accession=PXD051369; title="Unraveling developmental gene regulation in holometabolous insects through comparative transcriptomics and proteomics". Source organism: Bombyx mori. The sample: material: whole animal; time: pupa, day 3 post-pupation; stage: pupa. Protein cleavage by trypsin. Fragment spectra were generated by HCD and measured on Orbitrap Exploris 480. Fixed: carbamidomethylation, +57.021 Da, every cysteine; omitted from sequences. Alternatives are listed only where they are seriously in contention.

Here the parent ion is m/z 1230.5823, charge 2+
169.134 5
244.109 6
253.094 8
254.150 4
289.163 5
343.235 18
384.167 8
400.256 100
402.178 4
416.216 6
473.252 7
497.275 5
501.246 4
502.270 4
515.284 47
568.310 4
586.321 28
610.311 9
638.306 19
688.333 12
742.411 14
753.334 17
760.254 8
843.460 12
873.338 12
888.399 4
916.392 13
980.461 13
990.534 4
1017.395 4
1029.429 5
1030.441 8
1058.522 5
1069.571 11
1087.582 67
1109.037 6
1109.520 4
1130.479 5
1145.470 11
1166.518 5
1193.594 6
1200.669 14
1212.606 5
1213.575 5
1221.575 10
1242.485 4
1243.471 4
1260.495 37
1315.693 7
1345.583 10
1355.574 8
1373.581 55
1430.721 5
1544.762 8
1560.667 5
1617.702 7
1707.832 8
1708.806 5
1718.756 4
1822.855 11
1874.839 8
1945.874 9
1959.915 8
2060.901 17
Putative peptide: GWTGVHDYNDDIPFTGVAN(+0.98)GPVK
Match confidence: 0.99
Also possible: none close
PTMs: deamidation on N19
Matched intensity: 86%
Observed mass: 2459.150 Da
Order not shown by the fragments: G1-W2, T3-G4, G16-V17, P21-K23
Peak labels: y3 343.24; y4 400.26; y5 515.28; y6 586.32; y8 742.41; y9 843.46; y10 990.53; y11 1087.58; y12 1200.67; y13 1315.69; y14 1430.72; y15 1544.76; y16 1707.83; y17 1822.86; y18 1959.92; y18^2 980.46; y21^2 1109.04; b2 244.11; b4 402.18; b5 501.25; b6 638.31; b7 753.33; b8 916.39; b9 1030.44; b10 1145.47; b11 1260.50; b12 1373.58; b14 1617.70; b15 1718.76; b17 1874.84; b18 1945.87; b19 2060.90; y11-H2O 1069.57; b4-H2O 384.17; b11-H2O 1242.49; b11-NH3 1243.47; b12-H2O 1355.57; a5 473.25; a6 610.31; a8 888.40; a12 1345.58; parent-H2O^2 1221.58; internal HD 253.09; internal GPV 254.15; internal PFTGV 502.27